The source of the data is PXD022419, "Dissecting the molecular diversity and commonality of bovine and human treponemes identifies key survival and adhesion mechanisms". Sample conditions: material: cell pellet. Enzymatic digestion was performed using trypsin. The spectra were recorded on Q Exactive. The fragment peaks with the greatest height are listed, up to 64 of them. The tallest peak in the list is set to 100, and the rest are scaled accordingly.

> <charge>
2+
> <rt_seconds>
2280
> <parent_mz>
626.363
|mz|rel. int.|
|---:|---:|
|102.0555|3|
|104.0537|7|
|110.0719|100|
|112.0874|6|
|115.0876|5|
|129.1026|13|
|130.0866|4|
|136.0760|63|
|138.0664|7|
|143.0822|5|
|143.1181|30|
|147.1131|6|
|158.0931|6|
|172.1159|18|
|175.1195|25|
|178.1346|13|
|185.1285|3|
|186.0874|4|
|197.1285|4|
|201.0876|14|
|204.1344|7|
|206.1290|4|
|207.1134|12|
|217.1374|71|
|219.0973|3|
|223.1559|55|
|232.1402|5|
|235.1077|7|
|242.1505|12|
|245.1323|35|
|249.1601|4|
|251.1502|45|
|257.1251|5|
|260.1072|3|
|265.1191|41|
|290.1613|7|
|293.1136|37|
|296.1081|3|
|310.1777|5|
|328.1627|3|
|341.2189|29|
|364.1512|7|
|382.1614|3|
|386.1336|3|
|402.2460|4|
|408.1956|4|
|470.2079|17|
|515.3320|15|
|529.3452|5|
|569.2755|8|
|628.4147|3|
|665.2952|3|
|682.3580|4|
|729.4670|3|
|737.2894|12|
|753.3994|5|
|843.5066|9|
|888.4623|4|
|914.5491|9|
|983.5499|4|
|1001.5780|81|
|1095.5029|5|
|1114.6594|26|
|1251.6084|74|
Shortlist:
1. HLSANTVGIALR: 99%
Monoisotopic mass: 1250.7095 Da | Intensity explained: 39% | Bond coverage: 8 of 11 | Observed mass: 1250.711 Da | Residues the ladder does not order: G8-L11
Assigned peaks:
mz,ion
175.12,y1
529.35,y5
628.41,y6
729.47,y7
843.51,y8
914.55,y9
1001.58,y10
1114.66,y11
251.15,b2
158.09,y1-NH3
223.16,a2
341.22,int. VGIA
110.07,immonium H
112.09,immonium R-NH3
Further peaks fit a co-eluting peptide: AVAAGQALVC[+57.0215]YK [z=2] - y1 147.11, b3 242.15, y2 310.18, y3 470.21, y4 569.28, y5 682.36, y6 753.40